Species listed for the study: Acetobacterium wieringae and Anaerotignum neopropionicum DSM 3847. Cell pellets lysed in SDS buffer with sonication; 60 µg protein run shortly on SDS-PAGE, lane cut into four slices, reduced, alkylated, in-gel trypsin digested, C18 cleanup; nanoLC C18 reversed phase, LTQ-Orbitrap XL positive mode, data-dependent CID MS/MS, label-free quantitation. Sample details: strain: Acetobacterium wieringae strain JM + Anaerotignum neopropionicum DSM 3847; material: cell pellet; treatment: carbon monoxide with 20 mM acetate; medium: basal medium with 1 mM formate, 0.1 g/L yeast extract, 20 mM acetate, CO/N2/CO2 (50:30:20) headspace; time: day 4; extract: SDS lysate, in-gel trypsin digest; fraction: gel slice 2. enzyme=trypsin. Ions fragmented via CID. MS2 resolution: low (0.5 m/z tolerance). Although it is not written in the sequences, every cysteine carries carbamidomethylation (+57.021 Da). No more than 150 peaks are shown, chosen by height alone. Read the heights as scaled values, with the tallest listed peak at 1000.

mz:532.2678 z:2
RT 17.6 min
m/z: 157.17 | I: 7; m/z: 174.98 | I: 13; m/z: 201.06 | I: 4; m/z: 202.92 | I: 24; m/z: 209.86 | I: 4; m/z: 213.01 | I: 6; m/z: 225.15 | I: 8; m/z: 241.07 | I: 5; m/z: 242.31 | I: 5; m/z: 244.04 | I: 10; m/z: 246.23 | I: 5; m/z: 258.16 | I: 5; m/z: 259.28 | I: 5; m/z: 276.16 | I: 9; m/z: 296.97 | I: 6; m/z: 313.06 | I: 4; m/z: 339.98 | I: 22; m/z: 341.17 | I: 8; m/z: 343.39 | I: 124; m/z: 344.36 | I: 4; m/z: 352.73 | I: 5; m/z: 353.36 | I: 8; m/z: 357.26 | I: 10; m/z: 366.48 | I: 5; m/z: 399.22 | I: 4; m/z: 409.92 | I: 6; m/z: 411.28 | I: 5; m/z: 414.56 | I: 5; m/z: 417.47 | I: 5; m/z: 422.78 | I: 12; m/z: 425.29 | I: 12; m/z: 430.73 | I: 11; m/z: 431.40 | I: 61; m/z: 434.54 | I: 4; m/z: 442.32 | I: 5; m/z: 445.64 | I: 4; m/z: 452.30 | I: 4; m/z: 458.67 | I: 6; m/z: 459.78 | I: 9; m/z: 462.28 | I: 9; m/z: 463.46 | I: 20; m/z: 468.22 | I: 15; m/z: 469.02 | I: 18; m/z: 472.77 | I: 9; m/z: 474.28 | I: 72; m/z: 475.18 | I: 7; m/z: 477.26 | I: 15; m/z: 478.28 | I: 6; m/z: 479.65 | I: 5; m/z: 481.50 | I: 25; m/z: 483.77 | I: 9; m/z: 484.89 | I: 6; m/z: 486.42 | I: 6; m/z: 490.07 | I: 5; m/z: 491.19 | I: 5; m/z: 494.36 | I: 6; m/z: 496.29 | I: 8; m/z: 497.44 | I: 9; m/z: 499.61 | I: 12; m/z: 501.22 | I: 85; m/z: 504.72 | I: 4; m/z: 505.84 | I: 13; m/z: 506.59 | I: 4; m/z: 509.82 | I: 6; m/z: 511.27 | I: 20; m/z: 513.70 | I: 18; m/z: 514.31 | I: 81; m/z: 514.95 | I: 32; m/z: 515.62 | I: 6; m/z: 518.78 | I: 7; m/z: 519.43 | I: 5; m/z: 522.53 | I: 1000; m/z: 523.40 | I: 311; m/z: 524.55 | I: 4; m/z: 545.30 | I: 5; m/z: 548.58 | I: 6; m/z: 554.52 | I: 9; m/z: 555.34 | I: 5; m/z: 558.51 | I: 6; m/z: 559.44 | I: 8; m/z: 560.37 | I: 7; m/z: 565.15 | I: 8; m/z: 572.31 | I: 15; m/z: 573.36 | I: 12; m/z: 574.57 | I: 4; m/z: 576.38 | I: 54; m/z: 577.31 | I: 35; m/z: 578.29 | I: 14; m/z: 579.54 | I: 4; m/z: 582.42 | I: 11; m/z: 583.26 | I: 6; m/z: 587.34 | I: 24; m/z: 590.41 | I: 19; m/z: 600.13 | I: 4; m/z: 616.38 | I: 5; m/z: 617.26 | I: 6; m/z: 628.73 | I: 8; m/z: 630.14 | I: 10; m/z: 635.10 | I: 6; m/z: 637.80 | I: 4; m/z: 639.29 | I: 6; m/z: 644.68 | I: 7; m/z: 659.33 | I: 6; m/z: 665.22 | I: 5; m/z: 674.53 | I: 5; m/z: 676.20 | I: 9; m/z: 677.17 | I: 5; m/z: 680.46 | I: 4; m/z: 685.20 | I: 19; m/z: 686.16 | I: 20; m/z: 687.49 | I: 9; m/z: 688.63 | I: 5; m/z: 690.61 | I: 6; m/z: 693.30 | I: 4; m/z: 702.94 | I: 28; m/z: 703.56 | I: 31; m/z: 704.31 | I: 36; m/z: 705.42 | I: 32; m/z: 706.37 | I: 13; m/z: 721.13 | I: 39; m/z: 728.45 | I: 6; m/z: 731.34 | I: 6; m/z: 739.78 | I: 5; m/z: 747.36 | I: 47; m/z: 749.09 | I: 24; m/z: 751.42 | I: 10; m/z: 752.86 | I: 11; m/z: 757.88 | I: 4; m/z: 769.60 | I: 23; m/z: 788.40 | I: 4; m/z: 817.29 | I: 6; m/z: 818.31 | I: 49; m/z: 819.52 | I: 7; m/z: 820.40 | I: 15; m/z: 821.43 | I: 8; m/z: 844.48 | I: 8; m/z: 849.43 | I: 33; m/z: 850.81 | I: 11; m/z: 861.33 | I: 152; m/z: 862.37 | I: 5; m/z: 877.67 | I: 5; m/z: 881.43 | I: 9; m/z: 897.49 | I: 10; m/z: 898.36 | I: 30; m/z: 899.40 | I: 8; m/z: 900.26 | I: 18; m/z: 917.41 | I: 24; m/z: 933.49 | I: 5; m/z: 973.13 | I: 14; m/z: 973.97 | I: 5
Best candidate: TTNCIMPVK, high, 99%
Modified residues: only the fixed ones
Molecular formula: C44H78N12O14S2
Calculated monoisotopic mass: 1062.5202 Da
Measured neutral mass: 1062.521 Da
Termini: one end was not made by the enzyme
Fragment annotation: 861.33 [y7+], 343.39 [y3+], 474.28 [y4+], 431.40 [y7++], 818.31 [b7+], 747.36 [y6+], 721.13 [b6+], 704.31 [b6-NH3+], 917.41 [b8+], 587.34 [y5+], 475.18 [y4+ iso1], 862.37 [y7+ iso1]